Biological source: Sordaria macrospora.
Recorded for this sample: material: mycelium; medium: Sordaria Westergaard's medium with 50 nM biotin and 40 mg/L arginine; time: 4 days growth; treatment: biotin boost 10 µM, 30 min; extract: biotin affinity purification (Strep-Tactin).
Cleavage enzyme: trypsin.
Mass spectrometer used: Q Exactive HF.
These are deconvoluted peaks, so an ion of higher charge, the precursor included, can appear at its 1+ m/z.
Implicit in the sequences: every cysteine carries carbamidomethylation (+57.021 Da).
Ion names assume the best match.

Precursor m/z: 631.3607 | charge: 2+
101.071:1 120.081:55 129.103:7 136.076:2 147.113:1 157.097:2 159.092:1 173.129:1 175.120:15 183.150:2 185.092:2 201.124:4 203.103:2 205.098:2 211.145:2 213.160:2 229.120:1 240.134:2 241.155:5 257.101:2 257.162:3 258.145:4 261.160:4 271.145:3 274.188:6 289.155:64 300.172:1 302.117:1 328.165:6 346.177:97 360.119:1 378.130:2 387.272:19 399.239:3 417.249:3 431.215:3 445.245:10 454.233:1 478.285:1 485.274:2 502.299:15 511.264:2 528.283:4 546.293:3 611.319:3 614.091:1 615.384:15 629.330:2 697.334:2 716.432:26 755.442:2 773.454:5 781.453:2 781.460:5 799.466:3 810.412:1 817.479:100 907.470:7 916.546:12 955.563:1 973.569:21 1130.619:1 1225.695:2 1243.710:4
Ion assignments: 120.08 (F immonium), 129.10 (internal-GV-CO), 157.10 (internal-GV), 173.13 (internal-VT-CO), 175.12 (y1), 185.09 (internal-TT-H2O), 201.12 (internal-VT), 203.10 (internal-TT), 205.10 (internal-FG), 213.16 (internal-IV), 229.12 (internal-LD), 240.13 (internal-GVT-H2O), 257.16 (y2-NH3), 258.15 (internal-GVT), 261.16 (a2), 271.15 (b2-H2O), 274.19 (y2), 289.16 (b2), 328.17 (b3-H2O), 346.18 (b3), 387.27 (y3), 417.25 (a4), 431.22 (internal-TTLD), 445.25 (b4), 478.29 (y9-H2O²⁺), 485.27 (y4-NH3), 502.30 (y4), 528.28 (b5-H2O), 546.29 (b5), 615.38 (y5), 629.33 (b6-H2O), 716.43 (y6), 799.47 (y7-H2O), 817.48 (y7), 916.55 (y8), 955.56 (y9-H2O), 973.57 (y9)
Leading candidate: [Formyl]-LFGVTTLDIVR, probability 0.80
Observed mass: 1260.707 Da